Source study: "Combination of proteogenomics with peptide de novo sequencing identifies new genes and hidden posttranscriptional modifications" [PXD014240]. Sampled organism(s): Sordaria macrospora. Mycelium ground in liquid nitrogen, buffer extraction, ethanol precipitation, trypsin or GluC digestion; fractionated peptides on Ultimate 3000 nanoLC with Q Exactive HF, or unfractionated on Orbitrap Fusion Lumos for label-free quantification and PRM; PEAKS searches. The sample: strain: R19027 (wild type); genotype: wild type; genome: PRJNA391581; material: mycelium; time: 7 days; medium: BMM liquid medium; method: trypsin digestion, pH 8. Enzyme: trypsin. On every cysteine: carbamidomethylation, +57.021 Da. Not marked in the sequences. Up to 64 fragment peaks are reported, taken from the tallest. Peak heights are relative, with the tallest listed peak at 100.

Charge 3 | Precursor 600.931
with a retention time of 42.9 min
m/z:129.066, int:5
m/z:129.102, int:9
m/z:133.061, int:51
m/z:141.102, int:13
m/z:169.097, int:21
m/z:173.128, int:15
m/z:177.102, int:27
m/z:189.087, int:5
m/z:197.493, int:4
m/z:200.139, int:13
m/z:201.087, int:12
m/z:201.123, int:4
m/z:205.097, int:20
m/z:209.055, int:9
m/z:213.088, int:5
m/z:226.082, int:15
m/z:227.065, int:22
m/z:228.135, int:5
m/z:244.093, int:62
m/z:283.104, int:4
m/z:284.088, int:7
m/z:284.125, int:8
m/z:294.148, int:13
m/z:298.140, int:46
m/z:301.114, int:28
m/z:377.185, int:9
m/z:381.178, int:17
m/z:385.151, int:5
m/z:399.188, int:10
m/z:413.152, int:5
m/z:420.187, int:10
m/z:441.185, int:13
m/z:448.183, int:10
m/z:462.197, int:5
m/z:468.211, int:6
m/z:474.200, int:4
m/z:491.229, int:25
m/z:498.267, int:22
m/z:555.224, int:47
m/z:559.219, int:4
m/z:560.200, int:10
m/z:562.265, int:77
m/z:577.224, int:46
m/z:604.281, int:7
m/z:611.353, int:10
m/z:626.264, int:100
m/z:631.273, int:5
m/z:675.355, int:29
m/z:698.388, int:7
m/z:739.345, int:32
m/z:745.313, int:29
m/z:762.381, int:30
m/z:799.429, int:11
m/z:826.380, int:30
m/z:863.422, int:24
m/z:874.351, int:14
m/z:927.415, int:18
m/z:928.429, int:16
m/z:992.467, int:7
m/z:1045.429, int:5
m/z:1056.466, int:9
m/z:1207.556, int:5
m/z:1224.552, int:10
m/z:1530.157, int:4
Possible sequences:
1. DQGFEPAETSLANM(ox)M(ox)K [secure, 99%]
Mods: oxidation on M14 and oxidation on M15
Elemental formula: C74H117N19O29S2
Calculated mass: 1799.7706 Da
Explained intensity: 77%
Protein: Phosphatidate phosphatase APP1 catalytic domain-containing protein (SMACR_08329, A0A8S8ZKM2)
Protein positions: 22-37
Neutral mass: 1799.771 Da
Residues whose order the peaks leave open: D1-Q2, P6-A7, M15-K16
Matched peaks:
129.102  y1-18
141.102  internal PA-28
169.097  internal PA
173.128  internal SL-28
177.102  internal GF-28
189.087  internal TS
201.087  internal AE
201.123  internal SL
205.097  internal GF
226.082  b2-18
227.065  b2-17
244.093  b2
283.104  b3-18
284.088  b3-17
294.148  y2
298.140  internal EPA
301.114  b3
377.185  y3-64
399.188  internal PAET
420.187  a4
441.185  y3
448.183  b4
462.197  internal QGFE
491.229  y4-64
555.224  y4
559.219  b5-18
560.200  b5-17
562.265  y5-64
577.224  b5
626.264  y5
739.345  y6
745.313  b7
762.381  y7-64
826.380  y7
863.422  y8-64
874.351  b8
927.415  y8
992.467  y9-64
1056.466  y9
1224.552  y11